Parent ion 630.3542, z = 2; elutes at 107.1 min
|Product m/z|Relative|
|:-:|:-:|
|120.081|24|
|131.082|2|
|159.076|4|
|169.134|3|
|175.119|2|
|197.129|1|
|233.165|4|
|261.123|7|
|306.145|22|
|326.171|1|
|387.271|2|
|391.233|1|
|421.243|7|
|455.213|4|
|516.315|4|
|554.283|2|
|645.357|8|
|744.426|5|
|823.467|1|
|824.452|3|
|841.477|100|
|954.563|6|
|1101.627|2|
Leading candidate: SAFIPVEEVLR - almost certain, 99%
Mods: none; Elemental formula: C58H94N14O17; Monoisotopic mass: 1258.6921 Da; Mass error: +1.4 ppm; Bond coverage: 8 of 10; From protein: Sestrin-2 (SESN2, P58004); Protein's organism: Homo sapiens
Matched peaks:
- y1, 175.119
- y3, 387.271
- y4, 516.315
- y5, 645.357
- y6, 744.426
- y7, 841.477
- y7^2, 421.243
- y8, 954.563
- y9, 1101.627
- b2, 159.076
- b3, 306.145
- y7-H2O, 823.467
- y7-NH3, 824.452
- a2, 131.082
- int(PV-CO), 169.134
- int(PV), 197.129
- int(PVE), 326.171
- int(PVEE), 455.213
- int(PVEEV), 554.283
- F immonium, 120.081

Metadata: The sample analysed here came from Homo sapiens. Cleavage enzyme: trypsin. Instrument: Orbitrap Fusion (fragmentation by HCD).